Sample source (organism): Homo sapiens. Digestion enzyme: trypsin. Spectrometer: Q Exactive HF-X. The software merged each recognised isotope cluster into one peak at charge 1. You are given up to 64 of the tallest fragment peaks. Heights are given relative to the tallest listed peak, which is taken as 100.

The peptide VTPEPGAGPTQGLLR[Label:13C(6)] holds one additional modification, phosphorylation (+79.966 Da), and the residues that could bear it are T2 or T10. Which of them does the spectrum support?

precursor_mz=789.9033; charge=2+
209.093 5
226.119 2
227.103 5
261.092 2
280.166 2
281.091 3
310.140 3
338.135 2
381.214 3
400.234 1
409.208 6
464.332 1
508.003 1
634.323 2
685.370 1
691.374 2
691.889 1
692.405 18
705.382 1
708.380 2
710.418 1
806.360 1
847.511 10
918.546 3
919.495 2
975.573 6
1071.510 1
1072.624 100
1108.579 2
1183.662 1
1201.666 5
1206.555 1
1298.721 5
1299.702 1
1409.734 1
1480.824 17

ion(s): y8 at 847.511, y10 at 975.573 and y11 at 1072.624 | fits: T2 | does not fit: T10. The modification is on T2: VT[Phospho]PEPGAGPTQGLLR[Label:13C(6)].

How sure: 0.99
Labelled peaks: internal-PE-H2O 209.093, internal-PGA 226.119, internal-PE 227.103, b3-H3PO4 280.166, b2 281.091, b4-H3PO4 409.208, y4 464.332, b7-H3PO4 634.323, y8 847.511, y9 918.546, y10 975.573, y11 1072.624, y12-H2O 1183.662, y12 1201.666, y13 1298.721